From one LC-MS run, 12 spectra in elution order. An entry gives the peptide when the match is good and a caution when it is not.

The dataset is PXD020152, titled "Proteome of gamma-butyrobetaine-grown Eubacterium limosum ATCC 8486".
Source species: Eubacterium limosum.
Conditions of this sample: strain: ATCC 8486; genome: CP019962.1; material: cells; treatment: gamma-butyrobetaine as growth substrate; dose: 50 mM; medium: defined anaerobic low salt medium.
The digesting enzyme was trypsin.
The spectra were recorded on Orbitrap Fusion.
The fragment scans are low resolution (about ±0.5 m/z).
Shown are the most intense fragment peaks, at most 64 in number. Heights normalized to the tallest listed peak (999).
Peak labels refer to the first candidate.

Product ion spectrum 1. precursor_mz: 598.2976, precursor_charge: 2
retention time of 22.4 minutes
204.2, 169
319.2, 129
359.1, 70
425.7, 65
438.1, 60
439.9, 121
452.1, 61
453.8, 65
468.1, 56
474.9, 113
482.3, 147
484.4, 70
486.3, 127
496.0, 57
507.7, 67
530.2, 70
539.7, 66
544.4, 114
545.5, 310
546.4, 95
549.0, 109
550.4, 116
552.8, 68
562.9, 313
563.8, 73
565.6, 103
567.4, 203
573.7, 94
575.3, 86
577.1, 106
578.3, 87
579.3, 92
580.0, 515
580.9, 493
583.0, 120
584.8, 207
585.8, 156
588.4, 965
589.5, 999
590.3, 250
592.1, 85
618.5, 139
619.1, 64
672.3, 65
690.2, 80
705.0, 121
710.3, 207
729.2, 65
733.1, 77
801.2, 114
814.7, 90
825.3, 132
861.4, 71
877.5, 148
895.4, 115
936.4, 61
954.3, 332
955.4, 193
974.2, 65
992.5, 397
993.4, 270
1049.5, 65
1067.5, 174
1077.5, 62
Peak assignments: 204.2 (y2 +GK), 319.2 (y3 +N(+0.98)), 482.3 (y4 +Y), 710.3 (y6 +DI), 825.3 (y7 +D), 954.3 (y8 +E), 1067.5 (y9 +I), 486.3 (b4), 877.5 (b7 +DIY), 992.5 (b8 +N(+0.98)), 936.4 (y8-H2O), 468.1 (b4-H2O), 589.5 (precursor-H2O^2), 955.4 (y8 M+1), 993.4 (b8 M+1)
Putative peptide: KIEDDIYN(+0.98)GK, 99%

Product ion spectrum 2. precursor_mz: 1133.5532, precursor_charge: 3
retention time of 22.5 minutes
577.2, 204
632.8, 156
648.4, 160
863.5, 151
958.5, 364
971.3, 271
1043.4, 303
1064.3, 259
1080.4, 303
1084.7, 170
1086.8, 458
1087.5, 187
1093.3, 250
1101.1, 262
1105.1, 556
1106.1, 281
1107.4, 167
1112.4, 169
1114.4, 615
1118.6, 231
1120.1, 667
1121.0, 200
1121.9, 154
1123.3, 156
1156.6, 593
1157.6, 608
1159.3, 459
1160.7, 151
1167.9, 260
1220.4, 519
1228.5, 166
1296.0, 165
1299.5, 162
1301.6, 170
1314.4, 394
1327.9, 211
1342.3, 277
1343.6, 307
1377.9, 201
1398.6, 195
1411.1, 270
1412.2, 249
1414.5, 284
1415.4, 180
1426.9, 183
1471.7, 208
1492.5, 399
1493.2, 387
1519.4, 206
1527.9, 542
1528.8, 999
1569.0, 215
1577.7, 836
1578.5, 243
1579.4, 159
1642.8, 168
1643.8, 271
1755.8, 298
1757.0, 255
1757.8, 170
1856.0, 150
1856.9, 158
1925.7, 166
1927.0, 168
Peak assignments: 577.2 (y5), 648.4 (y6 +A), 863.5 (y9 +SGA), 1471.7 (y15), 1220.4 (y25^2), 1342.3 (y27^2 +MI), 1377.9 (y28^2 +A), 958.5 (b9), 1157.6 (b11 +QA), 1343.6 (b13 +GE), 1642.8 (b16 +ADI), 1755.8 (b17 +I), 1411.1 (b29^2), 1492.5 (b30^2 +Y), 1527.9 (b31^2 +A), 1577.7 (b32^2 +V), 1414.5 (y14 or b14), 1757.0 (b17 M+1)
Putative peptide: C(+57.02)INLAAAMIQAGEADIIVAGGMESM(+15.99)SGAAYAVPK selected as M+2, 55%; alternatively C(+57.02)INLAAAMIQAGEADIIVAGGM(+15.99)ESMSGAAYAVPK selected as M+2, 35%
The site of the modification is ambiguous.

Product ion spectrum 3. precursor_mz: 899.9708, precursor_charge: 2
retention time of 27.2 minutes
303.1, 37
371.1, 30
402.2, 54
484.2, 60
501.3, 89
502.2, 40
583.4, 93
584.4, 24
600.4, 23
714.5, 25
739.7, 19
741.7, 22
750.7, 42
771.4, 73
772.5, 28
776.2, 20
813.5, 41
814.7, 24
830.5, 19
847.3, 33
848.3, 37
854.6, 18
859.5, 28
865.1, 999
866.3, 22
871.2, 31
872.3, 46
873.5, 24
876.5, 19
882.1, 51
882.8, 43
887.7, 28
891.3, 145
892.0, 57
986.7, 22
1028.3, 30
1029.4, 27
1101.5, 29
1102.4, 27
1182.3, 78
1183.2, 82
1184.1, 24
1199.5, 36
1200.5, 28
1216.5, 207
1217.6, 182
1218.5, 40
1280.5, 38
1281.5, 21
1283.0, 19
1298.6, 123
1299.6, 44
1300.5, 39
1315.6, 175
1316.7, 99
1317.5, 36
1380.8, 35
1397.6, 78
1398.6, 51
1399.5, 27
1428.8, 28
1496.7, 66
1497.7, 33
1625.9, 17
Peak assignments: 303.1 (y2 +QR), 402.2 (y3 +V), 501.3 (y4 +V), 600.4 (y5 +V), 714.5 (y6 +N), 771.4 (y7 +G), 1101.5 (y10 +DNT), 1216.5 (y11 +N(+0.98)), 1315.6 (y12 +V), 1428.8 (y13 +I), 371.1 (b4), 583.4 (b6 +IV), 813.5 (b8 +N(+0.98)D), 1028.3 (b10 +NT), 1298.6 (b13 +GNV), 1397.6 (b14 +V), 1496.7 (b15 +V), 1280.5 (b13-H2O), 1380.8 (b14-NH3), 891.3 (precursor-H2O^2), 502.2 (y4 M+1), 584.4 (b6 M+1), 772.5 (y7 M+1), 1217.6 (y11 M+1), 1299.6 (b13 M+1), 1316.7 (y12 M+1), 1398.6 (b14 M+1), 1497.7 (b15 M+1)
Putative peptide: AVEAIVN(+0.98)DNTGNVVVQR, 95%

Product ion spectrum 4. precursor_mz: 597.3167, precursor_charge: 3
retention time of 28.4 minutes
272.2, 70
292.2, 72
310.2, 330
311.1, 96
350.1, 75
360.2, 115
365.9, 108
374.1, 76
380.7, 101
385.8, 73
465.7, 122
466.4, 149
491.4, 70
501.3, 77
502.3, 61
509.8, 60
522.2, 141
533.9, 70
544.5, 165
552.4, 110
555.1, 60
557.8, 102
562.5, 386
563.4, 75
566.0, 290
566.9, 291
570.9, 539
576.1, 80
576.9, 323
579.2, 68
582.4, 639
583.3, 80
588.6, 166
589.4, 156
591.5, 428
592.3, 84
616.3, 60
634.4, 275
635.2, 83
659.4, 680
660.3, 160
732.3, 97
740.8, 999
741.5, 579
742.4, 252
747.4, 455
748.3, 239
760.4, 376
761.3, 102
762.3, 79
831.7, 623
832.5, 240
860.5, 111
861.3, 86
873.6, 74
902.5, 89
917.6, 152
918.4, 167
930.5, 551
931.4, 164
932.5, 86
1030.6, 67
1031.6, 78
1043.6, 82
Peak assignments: 310.2 (y2 +YK), 562.5 (y4 +HN(+0.98)), 659.4 (y5 +P), 760.4 (y6 +T), 873.6 (y7 +I), 930.5 (y8 +G), 465.7 (y8^2), 1043.6 (y9 +L), 831.7 (y14^2), 634.4 (b5), 747.4 (b6 +I), 860.5 (b7 +L), 917.6 (b8 +G), 1030.6 (b9 +I), 740.8 (b13^2), 616.3 (b5-H2O), 591.5 (precursor-H2O^3), 563.4 (y4 M+1), 635.2 (b5 M+1), 660.3 (y5 M+1), 748.3 (b6 M+1), 761.3 (y6 M+1), 931.4 (y8 M+1)
Putative peptide: KPMYNILGITPHN(+0.98)YK, 98%

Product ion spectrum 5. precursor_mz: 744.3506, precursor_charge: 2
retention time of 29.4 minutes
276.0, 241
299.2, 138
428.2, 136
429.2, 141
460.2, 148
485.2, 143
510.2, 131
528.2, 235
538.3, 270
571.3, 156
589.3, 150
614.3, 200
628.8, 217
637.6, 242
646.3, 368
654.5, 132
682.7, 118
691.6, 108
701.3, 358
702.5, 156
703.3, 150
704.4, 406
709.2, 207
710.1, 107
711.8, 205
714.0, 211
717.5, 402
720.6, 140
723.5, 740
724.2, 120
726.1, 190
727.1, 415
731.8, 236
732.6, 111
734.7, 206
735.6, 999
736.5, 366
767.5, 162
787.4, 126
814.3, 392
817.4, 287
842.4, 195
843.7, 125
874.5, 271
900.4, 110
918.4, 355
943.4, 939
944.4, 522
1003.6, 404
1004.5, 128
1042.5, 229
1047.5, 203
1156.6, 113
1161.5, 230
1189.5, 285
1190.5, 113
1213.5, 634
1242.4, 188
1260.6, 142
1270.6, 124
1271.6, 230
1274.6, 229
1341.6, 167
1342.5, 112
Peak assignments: 538.3 (y4), 701.3 (y5 +Y), 814.3 (y6 +L), 943.4 (y7 +E), 1042.5 (y8 +V), 1156.6 (y9 +N), 1271.6 (y10 +D), 787.4 (b7), 1242.4 (b10 +YYE), 1341.6 (b11 +V), 428.2 (b4-H2O), 429.2 (b4-NH3), 528.2 (b5-NH3), 735.6 (precursor-H2O^2), 702.5 (y5 M+1), 944.4 (y7 M+1), 1342.5 (b11 M+1)
Putative peptide: TN(+0.98)DNVELYYEVK, 98%

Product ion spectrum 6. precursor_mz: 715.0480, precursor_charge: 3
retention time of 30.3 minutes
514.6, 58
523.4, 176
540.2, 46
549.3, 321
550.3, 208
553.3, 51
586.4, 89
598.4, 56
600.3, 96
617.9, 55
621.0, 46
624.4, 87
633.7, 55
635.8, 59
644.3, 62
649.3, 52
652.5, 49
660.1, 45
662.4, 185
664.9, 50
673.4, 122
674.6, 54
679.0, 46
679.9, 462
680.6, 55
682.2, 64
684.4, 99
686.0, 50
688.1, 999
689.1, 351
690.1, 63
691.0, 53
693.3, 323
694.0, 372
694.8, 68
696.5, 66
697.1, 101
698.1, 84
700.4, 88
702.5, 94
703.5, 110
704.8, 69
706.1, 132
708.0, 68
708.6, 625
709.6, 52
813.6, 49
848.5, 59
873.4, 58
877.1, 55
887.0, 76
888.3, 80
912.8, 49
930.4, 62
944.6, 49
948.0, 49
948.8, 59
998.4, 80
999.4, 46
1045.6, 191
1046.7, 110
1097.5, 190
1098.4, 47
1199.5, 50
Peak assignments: 553.3 (y5), 624.4 (y6 +A), 1097.5 (y11), 549.3 (y11^2), 703.5 (b6), 944.6 (b9 +GIA), 1045.6 (b10 +T), 523.4 (b10^2), 877.1 (b17^2), 948.0 (b19^2 +AA), 998.4 (b20^2 or y20-H2O^2), 708.6 (precursor-H2O^3), 1046.7 (b10 M+1), 1098.4 (y11 M+1)
Putative peptide: KYNLIAGIATPAAM(+15.99)SAYAATK selected as M+1, 99%

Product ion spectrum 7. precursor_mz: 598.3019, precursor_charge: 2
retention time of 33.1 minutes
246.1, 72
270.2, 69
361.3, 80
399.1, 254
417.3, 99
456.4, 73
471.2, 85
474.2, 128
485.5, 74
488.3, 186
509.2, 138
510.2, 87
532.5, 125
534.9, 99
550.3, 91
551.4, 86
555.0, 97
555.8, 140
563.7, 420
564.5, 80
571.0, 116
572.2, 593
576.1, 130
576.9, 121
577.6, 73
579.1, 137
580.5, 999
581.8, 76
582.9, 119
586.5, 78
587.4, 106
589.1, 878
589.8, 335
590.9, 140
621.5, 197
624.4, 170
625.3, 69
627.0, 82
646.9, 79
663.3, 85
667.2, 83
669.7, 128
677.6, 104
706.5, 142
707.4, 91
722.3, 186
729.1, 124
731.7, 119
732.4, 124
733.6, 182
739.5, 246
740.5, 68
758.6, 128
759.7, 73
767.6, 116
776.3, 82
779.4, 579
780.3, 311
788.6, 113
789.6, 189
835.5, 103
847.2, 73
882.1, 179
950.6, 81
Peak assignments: 246.1 (y2 +AR), 361.3 (y3 +D), 779.4 (y7), 835.5 (b8), 399.1 (b4-H2O), 474.2 (b5 or y4), 722.3 (y6 or b7), 589.1 (precursor-H2O^2), 780.3 (y7 M+1)
Putative peptide: N(+0.98)STIGTFLDAR, 95%

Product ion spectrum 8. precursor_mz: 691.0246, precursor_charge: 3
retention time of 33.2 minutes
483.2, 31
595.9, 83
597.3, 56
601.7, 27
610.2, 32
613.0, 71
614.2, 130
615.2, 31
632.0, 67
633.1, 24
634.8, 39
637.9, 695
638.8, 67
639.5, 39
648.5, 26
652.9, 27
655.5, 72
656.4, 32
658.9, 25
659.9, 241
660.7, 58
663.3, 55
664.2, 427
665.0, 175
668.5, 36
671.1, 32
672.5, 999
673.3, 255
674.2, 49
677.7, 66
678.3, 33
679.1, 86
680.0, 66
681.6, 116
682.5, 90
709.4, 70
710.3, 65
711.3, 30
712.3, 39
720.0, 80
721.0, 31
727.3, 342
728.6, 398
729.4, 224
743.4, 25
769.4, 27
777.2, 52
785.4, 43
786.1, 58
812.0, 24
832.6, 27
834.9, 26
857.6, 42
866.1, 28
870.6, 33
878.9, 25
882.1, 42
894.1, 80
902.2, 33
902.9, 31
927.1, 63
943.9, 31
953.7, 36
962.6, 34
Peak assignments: 672.5 (y12^2), 728.6 (y13^2 +L), 614.2 (b5), 727.3 (b6 +L), 720.0 (y13-H2O^2), 615.2 (b5 M+1)
Putative peptide: EWNALLPNENSETIQIAK selected as M+1, 60%

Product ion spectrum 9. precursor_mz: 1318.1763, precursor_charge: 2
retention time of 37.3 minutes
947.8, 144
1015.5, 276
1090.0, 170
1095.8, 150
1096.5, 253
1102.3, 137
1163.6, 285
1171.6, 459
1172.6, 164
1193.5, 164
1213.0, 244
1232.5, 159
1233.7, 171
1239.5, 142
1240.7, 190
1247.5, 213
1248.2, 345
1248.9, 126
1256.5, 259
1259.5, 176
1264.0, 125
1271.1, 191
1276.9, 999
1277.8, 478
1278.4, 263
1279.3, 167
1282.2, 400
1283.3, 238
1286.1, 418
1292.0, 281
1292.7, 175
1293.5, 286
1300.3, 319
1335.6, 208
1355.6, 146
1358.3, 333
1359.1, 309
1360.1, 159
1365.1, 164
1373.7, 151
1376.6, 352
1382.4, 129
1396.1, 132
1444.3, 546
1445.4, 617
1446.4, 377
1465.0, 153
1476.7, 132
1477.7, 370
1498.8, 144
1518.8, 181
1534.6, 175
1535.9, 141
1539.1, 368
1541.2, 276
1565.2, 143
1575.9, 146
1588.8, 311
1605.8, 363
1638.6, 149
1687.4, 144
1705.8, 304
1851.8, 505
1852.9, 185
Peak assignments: no ion series assigned
Putative peptide: unassigned

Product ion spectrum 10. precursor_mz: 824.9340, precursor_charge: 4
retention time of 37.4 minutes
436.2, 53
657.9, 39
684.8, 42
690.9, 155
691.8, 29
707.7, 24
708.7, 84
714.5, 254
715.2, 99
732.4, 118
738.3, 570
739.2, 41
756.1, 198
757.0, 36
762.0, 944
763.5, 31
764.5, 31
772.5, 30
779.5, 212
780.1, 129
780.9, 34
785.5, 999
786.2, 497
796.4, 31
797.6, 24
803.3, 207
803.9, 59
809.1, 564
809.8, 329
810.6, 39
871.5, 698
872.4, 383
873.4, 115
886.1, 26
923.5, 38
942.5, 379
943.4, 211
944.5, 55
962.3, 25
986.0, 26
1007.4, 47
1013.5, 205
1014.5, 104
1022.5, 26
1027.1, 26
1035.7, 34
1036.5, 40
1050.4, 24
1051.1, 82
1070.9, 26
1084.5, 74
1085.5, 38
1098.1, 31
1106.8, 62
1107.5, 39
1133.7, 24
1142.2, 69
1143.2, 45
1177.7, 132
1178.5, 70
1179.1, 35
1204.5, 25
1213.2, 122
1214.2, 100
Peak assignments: 871.5 (y8), 942.5 (y9 +A), 1013.5 (y10 +A), 1084.5 (y11 +A), 986.0 (b18^2), 1035.7 (b19^2 +V), 1142.2 (b22^2 +AAA), 1177.7 (b23^2 +A), 1213.2 (b24^2 +A), 872.4 (y8 M+1), 943.4 (y9 M+1), 1014.5 (y10 M+1)
Putative peptide: QAVLPDADKFETVENIEAVAAAAAPNEASIIK selected as M+1, 90%

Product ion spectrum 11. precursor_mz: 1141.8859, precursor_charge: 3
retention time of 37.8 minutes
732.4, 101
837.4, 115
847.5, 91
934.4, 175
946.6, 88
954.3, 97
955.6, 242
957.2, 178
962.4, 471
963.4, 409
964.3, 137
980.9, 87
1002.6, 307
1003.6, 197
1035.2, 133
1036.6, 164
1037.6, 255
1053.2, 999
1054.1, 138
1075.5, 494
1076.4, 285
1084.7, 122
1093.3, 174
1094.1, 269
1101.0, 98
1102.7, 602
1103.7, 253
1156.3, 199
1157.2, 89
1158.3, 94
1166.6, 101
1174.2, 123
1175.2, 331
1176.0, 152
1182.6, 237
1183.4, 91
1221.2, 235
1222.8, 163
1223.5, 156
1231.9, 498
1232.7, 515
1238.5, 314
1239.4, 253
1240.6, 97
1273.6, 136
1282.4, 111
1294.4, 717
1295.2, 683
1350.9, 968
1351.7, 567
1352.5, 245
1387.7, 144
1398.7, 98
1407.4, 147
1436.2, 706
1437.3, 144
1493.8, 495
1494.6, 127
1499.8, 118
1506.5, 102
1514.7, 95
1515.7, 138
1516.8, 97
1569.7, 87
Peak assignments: 732.4 (y6), 847.5 (y7 +D), 962.4 (y8 +N(+0.98)), 1075.5 (y9 +I), 1238.5 (y10 +Y), 1351.7 (y11 +L), 1514.7 (y12 +Y), 934.4 (y15^2 +RPV), 1035.2 (y17^2 +SD), 1156.3 (y19^2 +NQ), 1294.4 (y21^2 +FE), 1350.9 (y22^2 +I), 1407.4 (y23^2 +I), 1436.2 (y24^2 +G), 837.4 (b8), 955.6 (b17^2), 1175.2 (b20^2 +YLY), 1231.9 (b21^2 +I), 946.6 (b17-H2O^2), 1084.7 (b19-H2O^2), 1222.8 (b21-H2O^2), 1076.4 (y9 M+1), 1239.4 (y10 M+1), 1352.5 (y11 M+1)
Putative peptide: FAGYDGIIFENQSDRPVYLYIN(+0.98)DDTVELR, 98%

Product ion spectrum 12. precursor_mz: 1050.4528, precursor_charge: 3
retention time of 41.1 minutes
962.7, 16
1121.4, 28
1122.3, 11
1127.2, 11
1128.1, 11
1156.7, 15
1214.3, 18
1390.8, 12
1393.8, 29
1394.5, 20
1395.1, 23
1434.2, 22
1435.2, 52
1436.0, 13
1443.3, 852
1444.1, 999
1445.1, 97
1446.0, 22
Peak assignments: 1121.4 (b20^2), 1393.8 (b25^2), 1443.3 (b26^2 +V), 1434.2 (b26-H2O^2)
Putative peptide: AAPQPANNMPLDFDDDFHLMADDDEVPF selected as M+2, 75%